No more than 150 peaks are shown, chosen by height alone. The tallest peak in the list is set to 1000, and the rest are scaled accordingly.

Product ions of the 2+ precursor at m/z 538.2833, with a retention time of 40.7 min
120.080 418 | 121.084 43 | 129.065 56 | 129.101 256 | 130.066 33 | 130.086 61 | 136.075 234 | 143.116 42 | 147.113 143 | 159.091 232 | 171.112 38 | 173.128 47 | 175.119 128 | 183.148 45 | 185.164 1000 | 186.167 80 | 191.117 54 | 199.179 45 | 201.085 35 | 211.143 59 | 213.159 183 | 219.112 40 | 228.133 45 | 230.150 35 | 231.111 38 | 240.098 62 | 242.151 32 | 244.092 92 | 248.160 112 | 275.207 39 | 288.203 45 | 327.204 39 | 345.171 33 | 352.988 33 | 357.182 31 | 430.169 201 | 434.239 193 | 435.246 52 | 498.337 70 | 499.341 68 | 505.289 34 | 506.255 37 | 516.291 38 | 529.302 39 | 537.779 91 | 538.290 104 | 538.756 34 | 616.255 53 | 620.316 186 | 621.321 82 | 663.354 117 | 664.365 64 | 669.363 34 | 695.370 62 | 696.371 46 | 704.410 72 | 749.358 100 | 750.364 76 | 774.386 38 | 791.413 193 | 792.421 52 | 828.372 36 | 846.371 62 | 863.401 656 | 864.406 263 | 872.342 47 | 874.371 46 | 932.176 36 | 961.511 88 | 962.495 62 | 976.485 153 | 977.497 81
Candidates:
- VINEWWTK - almost certain, 99%
Modified residues: none
Calculated mass: 1074.5498 Da
Explained intensity: 57%
Protein: CED-5 (ced-5, G5EEN3)
Order not shown by the fragments: none
Peak identities: 129.101 is y1-H2O, 130.086 is y1-NH3, 147.113 is y1, 159.091 is immonium W, 185.164 is a2, 186.167 is a2 M+1, 213.159 is b2, 228.133 is internal IN, 230.150 is y2-H2O, 244.092 is internal NE, 248.160 is y2, 327.204 is b3, 430.169 is internal NEW, 434.239 is y3, 435.246 is y3 M+1, 620.316 is y4, 621.321 is y4 M+1, 749.358 is y5, 750.364 is y5 M+1, 846.371 is y6-NH3, 863.401 is y6, 864.406 is y6 M+1, 976.485 is y7

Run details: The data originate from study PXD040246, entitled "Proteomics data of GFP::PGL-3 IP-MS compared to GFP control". Source organism: Caenorhabditis elegans. Embryo extracts incubated with GFP-Trap beads, washed, boiled in SDS buffer, SDS-PAGE and in-gel digestion; nanoLC (C18, 73-min gradient) on Orbitrap Exploris 480 with FAIMS Pro (CV -45/-65), DDA, label-free quantification. Sample details: material: embryos; treatment: heat stress (26 °C); extract: GFP-Trap immunoprecipitation. Digestion: trypsin. The instrument was Orbitrap Exploris 480, and the fragmentation method was HCD.